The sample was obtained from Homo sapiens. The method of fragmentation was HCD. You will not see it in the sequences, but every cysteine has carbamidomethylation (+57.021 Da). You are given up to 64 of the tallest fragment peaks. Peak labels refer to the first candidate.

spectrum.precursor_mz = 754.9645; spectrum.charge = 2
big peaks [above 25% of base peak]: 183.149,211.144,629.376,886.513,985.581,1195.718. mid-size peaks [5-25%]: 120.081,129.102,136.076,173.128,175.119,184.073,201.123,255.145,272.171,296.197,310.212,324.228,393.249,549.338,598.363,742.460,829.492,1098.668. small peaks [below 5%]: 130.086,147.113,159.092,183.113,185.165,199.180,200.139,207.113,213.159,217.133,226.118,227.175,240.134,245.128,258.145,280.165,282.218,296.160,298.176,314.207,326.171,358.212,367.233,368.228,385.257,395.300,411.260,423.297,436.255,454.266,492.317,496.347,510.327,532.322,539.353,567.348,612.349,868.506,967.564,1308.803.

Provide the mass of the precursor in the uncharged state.
1507.914 Da, i.e. (m/z − 1.00728) × 2.

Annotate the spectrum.
175.119 (y1); 272.171 (y2); 385.257 (y3); 532.322 (y4); 629.376 (y5); 742.460 (y6); 829.492 (y7); 886.513 (y8); 985.581 (y9); 1098.668 (y10); 1195.718 (y11); 598.363 (y11²⁺); 1308.803 (y12); 201.123 (b2); 314.207 (b3); 411.260 (b4); 255.145 (y2-NH3); 368.228 (y3-NH3); 612.349 (y5-NH3); 868.506 (y8-H2O); 967.564 (y9-H2O); 183.113 (b2-H2O); 296.197 (b3-H2O); 393.249 (b4-H2O); 173.128 (a2); 183.149 (int(LP-CO)); 185.165 (int(LV-CO)); 211.144 (int(LP)); 213.159 (int(LV)); 217.133 (int(PF-CO)); 240.134 (int(GSL-H2O)); 245.128 (int(PF)); 258.145 (int(GSL)); 280.165 (int(SLP-H2O)); 298.176 (int(SLP)); 310.212 (int(PLV)); 324.228 (int(LPL)); 358.212 (int(LPF)); 367.233 (int(PLVG)); 423.297 (int(LPLV)); 454.266 (int(PLVGS)); 567.348 (int(PLVGSL)); 120.081 (F immonium)

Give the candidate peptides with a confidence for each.
LSLPLVGSLPFLPR
Confidence: very strong
Other possibilities: none found

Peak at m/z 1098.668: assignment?
What appears at m/z 1098.668 is y10, namely the last 10 residues (LVGSLPFLPR), charge 1+.

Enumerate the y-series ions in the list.
y1, y2, y3, y4, y5, y6, y7, y8, y9, y10, y11 and y12.

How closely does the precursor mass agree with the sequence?
The theoretical m/z is 754.9636, which gives an error of +1.2 ppm.

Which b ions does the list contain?
b2, b3 and b4.